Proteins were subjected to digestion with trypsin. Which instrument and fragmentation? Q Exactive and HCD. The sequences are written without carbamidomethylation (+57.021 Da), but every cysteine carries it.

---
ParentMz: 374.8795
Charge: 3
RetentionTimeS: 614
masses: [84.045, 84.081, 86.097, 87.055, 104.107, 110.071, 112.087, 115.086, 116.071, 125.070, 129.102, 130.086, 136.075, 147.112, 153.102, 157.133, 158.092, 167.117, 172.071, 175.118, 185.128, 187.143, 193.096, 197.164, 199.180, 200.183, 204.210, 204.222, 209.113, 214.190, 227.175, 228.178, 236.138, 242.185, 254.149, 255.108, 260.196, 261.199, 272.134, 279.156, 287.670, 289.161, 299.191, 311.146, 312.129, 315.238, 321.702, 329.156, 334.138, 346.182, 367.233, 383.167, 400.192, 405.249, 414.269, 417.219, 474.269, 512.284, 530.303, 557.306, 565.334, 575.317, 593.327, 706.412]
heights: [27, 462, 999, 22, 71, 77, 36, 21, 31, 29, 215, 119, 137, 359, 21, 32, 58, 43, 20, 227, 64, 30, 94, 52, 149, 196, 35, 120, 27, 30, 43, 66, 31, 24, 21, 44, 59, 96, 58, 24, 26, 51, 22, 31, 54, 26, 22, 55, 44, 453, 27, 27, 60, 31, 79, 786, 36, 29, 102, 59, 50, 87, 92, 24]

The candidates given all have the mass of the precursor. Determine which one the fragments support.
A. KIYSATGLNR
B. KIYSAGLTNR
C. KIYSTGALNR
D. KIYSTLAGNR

Choice D (KIYSTLAGNR).

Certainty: 99%
Fragment matches:
Imm-K-NH3 84.081
Imm-L/I 86.097
Imm-N 87.055
Imm-R-NH3 112.087
Imm-Y 136.075
internal-LA-CO 157.133
y1-NH3 158.092
internal-GN 172.071
y1 175.118
internal-LA 185.128
y4++ 209.113
a2 214.190
b2 242.185
y2-NH3 272.134
y2 289.161
y3-NH3 329.156
y3 346.182
y4-NH3 400.192
b3 405.249
y4 417.219
b4-H2O 474.269
y5 530.303
a5 565.334
b5-H2O 575.317
b5 593.327
b6 706.412